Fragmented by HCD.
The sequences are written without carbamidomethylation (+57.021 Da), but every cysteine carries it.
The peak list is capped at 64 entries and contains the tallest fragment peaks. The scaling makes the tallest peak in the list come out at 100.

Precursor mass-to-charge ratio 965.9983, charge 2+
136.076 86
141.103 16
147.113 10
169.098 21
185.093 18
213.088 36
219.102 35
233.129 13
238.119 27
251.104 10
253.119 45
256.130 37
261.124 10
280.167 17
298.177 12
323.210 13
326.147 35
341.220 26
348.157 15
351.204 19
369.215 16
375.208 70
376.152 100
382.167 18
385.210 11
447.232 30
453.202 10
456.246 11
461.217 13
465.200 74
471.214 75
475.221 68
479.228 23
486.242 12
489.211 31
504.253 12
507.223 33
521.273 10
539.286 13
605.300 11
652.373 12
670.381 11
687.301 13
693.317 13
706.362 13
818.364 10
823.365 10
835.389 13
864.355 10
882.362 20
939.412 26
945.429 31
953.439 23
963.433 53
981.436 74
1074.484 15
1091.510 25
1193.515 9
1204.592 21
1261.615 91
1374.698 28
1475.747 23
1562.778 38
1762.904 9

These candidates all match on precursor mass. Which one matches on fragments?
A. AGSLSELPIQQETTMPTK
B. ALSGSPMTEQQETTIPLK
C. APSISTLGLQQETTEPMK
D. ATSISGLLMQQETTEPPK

Best fit: C

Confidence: 99%
Labelled peaks:
m/z 141.103: a2
m/z 147.113: y1
m/z 169.098: b2
m/z 238.119: b3-H2O
m/z 256.130: b3
m/z 280.167: internal PSI-H2O
m/z 298.177: internal PSI
m/z 341.220: a4
m/z 351.204: b4-H2O
m/z 369.215: b4
m/z 375.208: y3
m/z 385.210: internal PSIS
m/z 456.246: b5
m/z 486.242: y4-H2O
m/z 504.253: y4
m/z 539.286: b6-H2O
m/z 605.300: y5
m/z 652.373: b7-H2O
m/z 670.381: b7
m/z 818.364: y7-NH3
m/z 835.389: y7
m/z 1074.484: y9-NH3
m/z 1091.510: y9
m/z 1204.592: y10
m/z 1261.615: y11
m/z 1374.698: y12
m/z 1475.747: y13
m/z 1562.778: y14
m/z 1762.904: y16